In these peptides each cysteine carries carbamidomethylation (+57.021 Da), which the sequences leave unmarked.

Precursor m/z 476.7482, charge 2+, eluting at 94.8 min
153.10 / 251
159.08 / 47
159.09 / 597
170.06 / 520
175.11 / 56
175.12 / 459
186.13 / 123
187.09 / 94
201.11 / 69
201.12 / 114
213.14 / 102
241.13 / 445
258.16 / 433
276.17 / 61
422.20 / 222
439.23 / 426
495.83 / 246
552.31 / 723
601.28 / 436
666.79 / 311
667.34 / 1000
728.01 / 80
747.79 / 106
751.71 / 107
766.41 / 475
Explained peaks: y1 (175.12), y2 (276.17), y3 (439.23), y4 (552.31), y5 (667.34), y6 (766.41), y3-NH3 (422.20), a2 (258.16), immonium W (159.09)
Proposed peptide: WVDIYTR - 0.99
Theoretical neutral mass: 951.4814 Da | Error: +0.5 ppm | Matched intensity: 59% | Bond coverage: 6 of 6

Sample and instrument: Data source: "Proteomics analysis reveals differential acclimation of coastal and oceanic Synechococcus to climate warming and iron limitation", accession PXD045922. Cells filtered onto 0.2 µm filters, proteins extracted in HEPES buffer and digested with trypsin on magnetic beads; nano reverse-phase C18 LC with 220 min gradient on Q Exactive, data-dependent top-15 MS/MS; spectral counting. Sample details: organism: Synechococcus sp; material: cells; medium: Aquil synthetic seawater. The digestion used trypsin. What were the spectra measured on? Q Exactive.